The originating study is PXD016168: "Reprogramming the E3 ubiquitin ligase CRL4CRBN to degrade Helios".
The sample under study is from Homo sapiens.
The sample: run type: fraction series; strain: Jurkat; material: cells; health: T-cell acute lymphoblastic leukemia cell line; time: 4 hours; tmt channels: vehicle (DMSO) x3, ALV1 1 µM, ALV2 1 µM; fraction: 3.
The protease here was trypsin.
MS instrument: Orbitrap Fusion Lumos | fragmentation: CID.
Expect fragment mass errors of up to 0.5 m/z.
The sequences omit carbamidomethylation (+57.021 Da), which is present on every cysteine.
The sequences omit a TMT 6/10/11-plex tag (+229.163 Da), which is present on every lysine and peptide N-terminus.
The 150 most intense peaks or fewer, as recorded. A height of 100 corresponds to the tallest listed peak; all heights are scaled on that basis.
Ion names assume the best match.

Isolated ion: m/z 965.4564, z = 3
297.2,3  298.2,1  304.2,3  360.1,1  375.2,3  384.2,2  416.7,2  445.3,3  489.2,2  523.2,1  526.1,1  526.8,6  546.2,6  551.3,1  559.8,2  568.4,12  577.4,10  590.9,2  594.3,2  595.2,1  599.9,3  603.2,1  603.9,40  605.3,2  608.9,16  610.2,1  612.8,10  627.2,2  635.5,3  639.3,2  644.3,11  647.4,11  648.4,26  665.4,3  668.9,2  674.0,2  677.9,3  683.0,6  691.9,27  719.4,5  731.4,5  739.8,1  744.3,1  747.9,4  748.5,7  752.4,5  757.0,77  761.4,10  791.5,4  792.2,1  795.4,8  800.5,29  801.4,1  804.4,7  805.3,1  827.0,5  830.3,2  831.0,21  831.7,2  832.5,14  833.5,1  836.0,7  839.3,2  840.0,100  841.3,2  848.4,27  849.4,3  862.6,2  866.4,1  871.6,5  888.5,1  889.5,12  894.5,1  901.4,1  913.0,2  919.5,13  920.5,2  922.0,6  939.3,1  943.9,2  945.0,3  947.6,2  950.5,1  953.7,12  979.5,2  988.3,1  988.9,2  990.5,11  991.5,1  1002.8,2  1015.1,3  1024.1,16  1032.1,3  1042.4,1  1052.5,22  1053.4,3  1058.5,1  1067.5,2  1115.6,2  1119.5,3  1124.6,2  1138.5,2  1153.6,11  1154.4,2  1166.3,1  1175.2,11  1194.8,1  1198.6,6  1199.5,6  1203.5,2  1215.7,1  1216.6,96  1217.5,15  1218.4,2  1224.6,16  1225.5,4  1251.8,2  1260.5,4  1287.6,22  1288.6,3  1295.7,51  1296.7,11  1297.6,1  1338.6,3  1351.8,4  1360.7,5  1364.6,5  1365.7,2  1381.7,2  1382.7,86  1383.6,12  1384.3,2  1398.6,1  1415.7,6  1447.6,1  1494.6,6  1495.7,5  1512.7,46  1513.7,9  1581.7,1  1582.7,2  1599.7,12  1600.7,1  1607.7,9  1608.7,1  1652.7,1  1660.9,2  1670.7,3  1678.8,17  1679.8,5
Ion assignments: 304.2 y2 | 375.2 y3 | 489.2 y4 | 546.2 y5 | 647.4 y6 | 761.4 y7 | 848.4 y8 | 919.5 y9 | 990.5 y10 | 1119.5 y11 | 1216.6 y12 | 608.9 y12++ | 1287.6 y13 | 644.3 y13++ | 1415.7 y14 | 1512.7 y15 | 757.0 y15++ | 1599.7 y16 | 800.5 y16++ | 1670.7 y17 | 836.0 y17++ | 922.0 y19++ | 1032.1 y21++ | 605.3 b3 | 719.4 b4 | 832.5 b5 | 889.5 b6 | 1052.5 b7 | 1153.6 b8 | 1224.6 b9 | 612.8 b9++ | 1295.7 b10 | 648.4 b10++ | 1382.7 b11 | 691.9 b11++ | 1607.7 b13 | 1678.8 b14 | 840.0 b14++ | 1024.1 b18++ | 1067.5 b19++ | 1175.2 b21++ | 1360.7 b25++ | 1198.6 y12-H2O | 795.4 b13-H2O++ | 1660.9 b14-H2O | 831.0 b14-H2O++ | 979.5 b17-H2O++ | 1115.6 b20-H2O++ | 577.4 a3 | 833.5 b5 isotope | 849.4 y8 isotope | 920.5 y9 isotope | 991.5 y10 isotope | 1053.4 b7 isotope | 1154.4 b8 isotope | 1199.5 y12-H2O isotope | 1217.5 y12 isotope | 1225.5 b9 isotope | 1288.6 y13 isotope | 1296.7 b10 isotope | 1383.6 b11 isotope | 1513.7 y15 isotope | 1600.7 y16 isotope | 1608.7 b13 isotope | 1679.8 b14 isotope
Putative IDs:
1) SCQNLGYTAASPQAPEAASNTGNAER (0.99)
PTMs: only the fixed ones | Calculated mass: 2893.3464 Da | Precursor mass error: +0.4 ppm | Bonds covered: 23 of 25 | Species: Homo sapiens | Measured neutral mass: 2893.347 Da